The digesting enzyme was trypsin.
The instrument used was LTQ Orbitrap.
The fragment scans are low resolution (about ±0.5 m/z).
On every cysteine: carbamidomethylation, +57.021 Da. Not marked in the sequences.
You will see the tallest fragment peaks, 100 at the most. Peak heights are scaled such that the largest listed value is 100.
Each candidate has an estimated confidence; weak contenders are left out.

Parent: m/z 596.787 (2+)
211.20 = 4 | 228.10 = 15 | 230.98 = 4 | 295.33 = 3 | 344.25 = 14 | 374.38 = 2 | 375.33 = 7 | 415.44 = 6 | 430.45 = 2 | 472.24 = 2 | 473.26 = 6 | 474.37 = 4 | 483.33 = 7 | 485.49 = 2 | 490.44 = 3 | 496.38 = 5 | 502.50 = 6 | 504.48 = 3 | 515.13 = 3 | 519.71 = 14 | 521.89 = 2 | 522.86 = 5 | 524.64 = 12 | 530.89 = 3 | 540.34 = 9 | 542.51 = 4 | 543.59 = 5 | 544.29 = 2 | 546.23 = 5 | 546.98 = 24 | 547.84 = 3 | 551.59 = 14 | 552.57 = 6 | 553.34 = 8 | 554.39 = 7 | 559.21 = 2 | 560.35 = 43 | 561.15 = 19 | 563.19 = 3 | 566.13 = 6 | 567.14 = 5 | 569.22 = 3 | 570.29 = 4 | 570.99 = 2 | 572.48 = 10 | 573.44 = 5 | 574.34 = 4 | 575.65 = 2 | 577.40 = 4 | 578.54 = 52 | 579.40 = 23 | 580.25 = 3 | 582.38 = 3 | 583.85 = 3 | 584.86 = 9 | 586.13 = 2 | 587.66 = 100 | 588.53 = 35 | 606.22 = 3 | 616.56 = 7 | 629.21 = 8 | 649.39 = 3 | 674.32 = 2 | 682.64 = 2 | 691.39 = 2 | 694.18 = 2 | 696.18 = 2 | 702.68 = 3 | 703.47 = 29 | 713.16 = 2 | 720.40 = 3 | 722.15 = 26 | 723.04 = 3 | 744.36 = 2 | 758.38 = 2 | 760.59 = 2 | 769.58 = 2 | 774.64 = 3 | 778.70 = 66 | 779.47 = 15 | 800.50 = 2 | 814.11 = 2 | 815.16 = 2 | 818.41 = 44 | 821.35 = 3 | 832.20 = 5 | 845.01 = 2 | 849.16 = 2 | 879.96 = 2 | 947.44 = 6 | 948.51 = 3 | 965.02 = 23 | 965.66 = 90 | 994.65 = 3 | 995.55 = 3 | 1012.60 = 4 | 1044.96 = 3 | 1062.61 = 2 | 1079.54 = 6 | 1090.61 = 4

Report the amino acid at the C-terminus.
Arginine [R].

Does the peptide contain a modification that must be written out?
Yes. Reportable: a heavy SILAC label on R10.

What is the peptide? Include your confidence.
  INFDSNSAYR[Label:13C(6)] (prob. 99%)

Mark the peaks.
211.20 (b2-NH3); 228.10 (b2); 344.25 (y2); 375.33 (b3); 415.44 (y3); 473.26 (b4-NH3); 502.50 (y4); 540.34 (y9(2+)); 560.35 (b5-NH3); 561.15 (b5-NH3 isotope); 577.40 (b5); 587.66 (prec-H2O(2+)); 674.32 (b6-NH3); 691.39 (b6); 703.47 (y6); 800.50 (y7-H2O); 818.41 (y7); 947.44 (y8-H2O); 965.66 (y8); 995.55 (b9-NH3); 1012.60 (b9); 1079.54 (y9)

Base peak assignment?
The signal at m/z 587.66 is annotated prec-H2O(2+): the whole peptide after loss of water.

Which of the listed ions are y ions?
y2, y3, y4, y6, y7, y8 and y9.

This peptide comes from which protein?
Succinate--CoA ligase [ADP-forming] subunit beta, mitochondrial (Sucla2, Q9Z2I9), residues 275 to 284.